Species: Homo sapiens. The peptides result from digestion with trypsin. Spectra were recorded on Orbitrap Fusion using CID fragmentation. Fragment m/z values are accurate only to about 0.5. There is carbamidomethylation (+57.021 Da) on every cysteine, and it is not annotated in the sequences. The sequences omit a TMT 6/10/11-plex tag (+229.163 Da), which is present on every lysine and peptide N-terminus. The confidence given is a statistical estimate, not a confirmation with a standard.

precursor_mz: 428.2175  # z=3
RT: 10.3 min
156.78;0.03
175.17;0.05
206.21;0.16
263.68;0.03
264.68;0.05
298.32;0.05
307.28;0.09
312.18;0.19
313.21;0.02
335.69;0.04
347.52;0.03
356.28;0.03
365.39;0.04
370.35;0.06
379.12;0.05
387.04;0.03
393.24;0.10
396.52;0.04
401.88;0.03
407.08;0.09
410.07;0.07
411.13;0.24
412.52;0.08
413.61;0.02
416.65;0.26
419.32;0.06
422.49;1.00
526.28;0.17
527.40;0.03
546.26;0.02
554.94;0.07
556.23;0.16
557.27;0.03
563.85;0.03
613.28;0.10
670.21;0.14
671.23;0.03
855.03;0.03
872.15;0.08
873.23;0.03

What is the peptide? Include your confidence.
- YYNSDVHR: confident, 99%

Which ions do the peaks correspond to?
m/z 175.17: y1
m/z 206.21: y3²⁺
m/z 263.68: y4²⁺
m/z 307.28: y5²⁺
m/z 312.18: y2
m/z 379.12: b4²⁺
m/z 393.24: b1
m/z 411.13: y3
m/z 422.49: p-H2O³⁺
m/z 526.28: y4
m/z 527.40: y4 isotope
m/z 554.94: b7²⁺
m/z 556.23: b2
m/z 557.27: b2 isotope
m/z 613.28: y5
m/z 670.21: b3
m/z 671.23: b3 isotope

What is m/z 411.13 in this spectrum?
The peak at m/z 411.13 is y3: the last 3 residues (VHR), charge 1+.

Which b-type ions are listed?
b1, b2, b3, b4 and b7.

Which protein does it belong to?
Spermidine synthase (SRM, P19623), residues 278 to 285.

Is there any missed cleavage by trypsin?
Missed sites: 0.